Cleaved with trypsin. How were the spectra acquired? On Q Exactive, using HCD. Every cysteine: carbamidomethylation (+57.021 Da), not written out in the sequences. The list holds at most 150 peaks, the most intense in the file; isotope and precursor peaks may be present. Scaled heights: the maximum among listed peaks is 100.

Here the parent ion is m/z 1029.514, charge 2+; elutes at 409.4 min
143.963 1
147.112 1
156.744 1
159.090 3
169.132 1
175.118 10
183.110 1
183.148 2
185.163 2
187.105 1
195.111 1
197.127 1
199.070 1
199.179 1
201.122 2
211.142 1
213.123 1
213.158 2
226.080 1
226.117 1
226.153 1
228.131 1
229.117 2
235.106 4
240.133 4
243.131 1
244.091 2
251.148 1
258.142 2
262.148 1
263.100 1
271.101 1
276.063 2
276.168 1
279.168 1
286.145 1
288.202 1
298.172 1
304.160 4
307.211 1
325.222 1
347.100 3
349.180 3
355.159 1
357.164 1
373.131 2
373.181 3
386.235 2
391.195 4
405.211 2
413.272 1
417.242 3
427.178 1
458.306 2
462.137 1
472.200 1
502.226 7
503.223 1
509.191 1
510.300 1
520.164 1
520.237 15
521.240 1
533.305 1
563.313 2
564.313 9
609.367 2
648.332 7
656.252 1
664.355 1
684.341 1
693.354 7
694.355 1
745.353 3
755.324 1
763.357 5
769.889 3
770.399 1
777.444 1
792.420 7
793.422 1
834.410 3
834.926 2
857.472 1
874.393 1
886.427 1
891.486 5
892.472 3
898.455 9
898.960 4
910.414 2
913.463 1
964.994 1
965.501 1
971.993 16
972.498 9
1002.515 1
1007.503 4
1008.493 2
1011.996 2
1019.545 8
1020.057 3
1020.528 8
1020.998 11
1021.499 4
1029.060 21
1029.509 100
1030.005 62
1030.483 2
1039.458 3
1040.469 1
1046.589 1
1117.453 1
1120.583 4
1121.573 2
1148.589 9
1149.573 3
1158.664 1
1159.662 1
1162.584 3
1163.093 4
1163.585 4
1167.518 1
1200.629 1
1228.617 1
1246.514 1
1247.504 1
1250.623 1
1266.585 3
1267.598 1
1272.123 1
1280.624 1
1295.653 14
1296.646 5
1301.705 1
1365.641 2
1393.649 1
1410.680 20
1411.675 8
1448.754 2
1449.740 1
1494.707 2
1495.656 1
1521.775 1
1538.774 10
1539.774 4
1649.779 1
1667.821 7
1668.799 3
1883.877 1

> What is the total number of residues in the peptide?
The peptide is 16 residues long.

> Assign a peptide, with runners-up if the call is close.
1) DFKEKDFEQVVEFIER (prob. 0.99)

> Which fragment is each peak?
y1: 175.118
VE-CO internal: 201.122
QV internal: 228.131
VE internal: 229.117
a2: 235.106
KE-H2O internal: 240.133
IE internal: 243.131
KE internal: 258.142
b2: 263.100
FK internal: 276.168
y2-H2O: 286.145
y2: 304.160
b3-H2O: 373.181
KEK internal: 386.235
b3: 391.195
FKE internal: 405.211
y3: 417.242
b4-H2O: 502.226
b4: 520.237
b4 iso1: 521.240
FKEK internal: 533.305
y4: 564.313
b5: 648.332
y5: 693.354
y5 iso1: 694.355
b6-H2O: 745.353
b6: 763.357
y12++: 769.889
y6: 792.420
y6 iso1: 793.422
y13++: 834.410
y7: 891.486
y14++: 898.455
y14++ iso1: 898.960
b7: 910.414
y15++: 971.993
y15++ iso1: 972.498
y8-NH3: 1002.515
y8: 1019.545
prec-NH3++: 1020.998
prec-NH3++ iso1: 1021.499
prec++: 1029.509
prec++ iso1: 1030.005
b8: 1039.458
b8 iso1: 1040.469
y9: 1148.589
b9: 1167.518
b10: 1266.585
b10 iso1: 1267.598
y10: 1295.653
y10 iso1: 1296.646
y11-NH3: 1393.649
y11: 1410.680
y11 iso1: 1411.675
b12: 1494.707
y12: 1538.774
y12 iso1: 1539.774
y13: 1667.821
b15: 1883.877
Probable second peptide in the scan: KPVGQVFTLEEIEEGLIR, charge 2, m/z 1029.07; its peaks: b2 226.153, y2 288.202, b3 325.222, y4 458.306, b5 510.300, b6 609.367, y12 1448.754